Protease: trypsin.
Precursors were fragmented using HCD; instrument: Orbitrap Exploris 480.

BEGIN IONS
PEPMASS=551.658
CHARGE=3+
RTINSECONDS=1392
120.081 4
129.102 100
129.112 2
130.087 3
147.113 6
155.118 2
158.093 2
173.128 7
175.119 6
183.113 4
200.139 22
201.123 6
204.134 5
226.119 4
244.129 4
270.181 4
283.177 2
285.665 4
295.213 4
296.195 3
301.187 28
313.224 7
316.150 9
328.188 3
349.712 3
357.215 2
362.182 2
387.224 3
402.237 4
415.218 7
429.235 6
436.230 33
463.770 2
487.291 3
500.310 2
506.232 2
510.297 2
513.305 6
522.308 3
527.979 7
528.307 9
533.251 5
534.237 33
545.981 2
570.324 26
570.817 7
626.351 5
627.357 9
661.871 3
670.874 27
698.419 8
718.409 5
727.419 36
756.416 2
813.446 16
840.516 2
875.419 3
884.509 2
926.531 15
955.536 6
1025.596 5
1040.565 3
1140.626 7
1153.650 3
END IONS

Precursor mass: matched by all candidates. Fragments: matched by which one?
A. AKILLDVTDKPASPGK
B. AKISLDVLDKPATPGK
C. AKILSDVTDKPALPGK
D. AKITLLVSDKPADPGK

Select B (AKISLDVLDKPATPGK). Matching the b and y ions to the spectrum gives 7 for A, 22 for B, 13 for C and 8 for D.

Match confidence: secure
Identified fragments:
129.102 → y1-H2O
727.419 → y14^2
301.187 → y3
670.874 → y13^2
570.324 → y6
200.139 → b2
813.446 → y8
926.531 → y9
316.150 → internal-SLD
627.357 → y12^2
698.419 → y7
313.224 → b3
527.979 → y15^3
415.218 → internal-SLDV
1140.626 → y11
173.128 → internal-IS-CO
570.817 → y11^2
201.123 → internal-IS
513.305 → y10^2
955.536 → b9
429.235 → internal-ISLD
147.113 → y1
204.134 → y2
718.409 → y14-H2O^2
1025.596 → y10
402.237 → y4
295.213 → b3-H2O
244.129 → internal-DK
285.665 → y6^2
183.113 → b2-NH3
661.871 → y13-H2O^2
328.188 → internal-LDV
130.087 → y1-NH3
349.712 → y7^2
296.195 → b3-NH3
463.770 → y9^2
283.177 → y3-H2O
840.516 → b8
545.981 → prec-NH3^3
357.215 → internal-LDK